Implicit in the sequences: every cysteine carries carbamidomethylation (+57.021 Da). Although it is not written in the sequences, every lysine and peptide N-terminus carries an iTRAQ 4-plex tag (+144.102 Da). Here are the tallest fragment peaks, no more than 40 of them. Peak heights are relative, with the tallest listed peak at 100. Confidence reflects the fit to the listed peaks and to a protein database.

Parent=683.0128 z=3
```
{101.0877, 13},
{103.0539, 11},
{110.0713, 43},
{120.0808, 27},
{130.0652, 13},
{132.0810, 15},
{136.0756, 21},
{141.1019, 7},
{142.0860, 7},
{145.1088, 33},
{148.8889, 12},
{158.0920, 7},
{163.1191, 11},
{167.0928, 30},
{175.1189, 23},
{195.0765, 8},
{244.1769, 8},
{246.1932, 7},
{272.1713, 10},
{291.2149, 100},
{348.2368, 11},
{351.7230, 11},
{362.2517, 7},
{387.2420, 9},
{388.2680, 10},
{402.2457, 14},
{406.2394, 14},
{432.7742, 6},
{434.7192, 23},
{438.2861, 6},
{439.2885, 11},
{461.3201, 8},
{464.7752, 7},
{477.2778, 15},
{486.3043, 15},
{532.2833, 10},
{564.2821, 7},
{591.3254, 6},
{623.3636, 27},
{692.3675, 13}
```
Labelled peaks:
mz,ion
110.0713,immonium H
145.1088,tag ion
244.1769,b1
291.2149,y1
406.2394,y2
477.2778,y3
486.3043,b3
564.2821,b8++
591.3254,y4
623.3636,b4
692.3675,y5
Rank 1: VIEHIM[Oxidation]EDLDTNADK
P(correct): 0.99
Formula: C81[13C]6H143N21[15N]2O31S; Monoisotopic mass: 2046.0183 Da; Precursor mass error: -0.8 ppm; Matched intensity: 44%; Bonds covered: 9 of 14; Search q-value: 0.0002; Protein: Protein S100-A9 (S100A9, P06702); Stretches of unproven order: I2-E3, I5-D8, L9-D10

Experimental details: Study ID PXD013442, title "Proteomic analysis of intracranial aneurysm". Sample source (organism): Homo sapiens. The sample: material: brain vessel tissue; groups in itraq mix: control and three intracranial aneurysm subgroups (pooled). The peptides result from digestion with trypsin. How were the spectra acquired? On LTQ Orbitrap, using HCD.